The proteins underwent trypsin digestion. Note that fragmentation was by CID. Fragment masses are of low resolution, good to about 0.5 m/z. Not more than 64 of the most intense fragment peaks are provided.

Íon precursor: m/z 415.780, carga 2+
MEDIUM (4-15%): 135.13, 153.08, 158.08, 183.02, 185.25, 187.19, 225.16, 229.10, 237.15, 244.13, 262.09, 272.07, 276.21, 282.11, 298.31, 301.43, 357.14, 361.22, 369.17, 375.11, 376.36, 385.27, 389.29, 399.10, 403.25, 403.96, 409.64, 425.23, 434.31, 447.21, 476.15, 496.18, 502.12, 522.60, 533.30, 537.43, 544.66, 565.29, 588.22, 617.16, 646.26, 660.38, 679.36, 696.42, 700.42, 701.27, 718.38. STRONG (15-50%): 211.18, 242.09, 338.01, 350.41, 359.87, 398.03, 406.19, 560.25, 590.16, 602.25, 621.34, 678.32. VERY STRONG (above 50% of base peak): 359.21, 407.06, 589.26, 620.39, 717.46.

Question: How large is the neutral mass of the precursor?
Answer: Neutral mass = 2 × (m/z − 1.00728) = 829.545 Da.

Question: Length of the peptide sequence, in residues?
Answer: 7 residues in total.

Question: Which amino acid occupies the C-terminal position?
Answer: K, that is, lysine.

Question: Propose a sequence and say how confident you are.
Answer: LPSVFK[Label:13C(6)]K[Label:13C(6)] (confidence 99%)

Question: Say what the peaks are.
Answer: 407.06 -> precursor-H2O 2+; 359.21 -> y6 2+; 717.46 -> y6; 620.39 -> y5; 350.41 -> y6-H2O 2+; 678.32 -> b6; 621.34 -> y5 isotope; 211.18 -> b2; 183.02 -> a2; 718.38 -> y6 isotope; 700.42 -> y6-NH3; 153.08 -> y1; 434.31 -> y3; 533.30 -> y4; 660.38 -> b6-H2O; 298.31 -> b3; 135.13 -> y1-H2O; 679.36 -> b6 isotope

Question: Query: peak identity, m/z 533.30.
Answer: The ion y4 gives the peak at m/z 533.30; it corresponds to the last 4 residues (VFKK), charge 1+.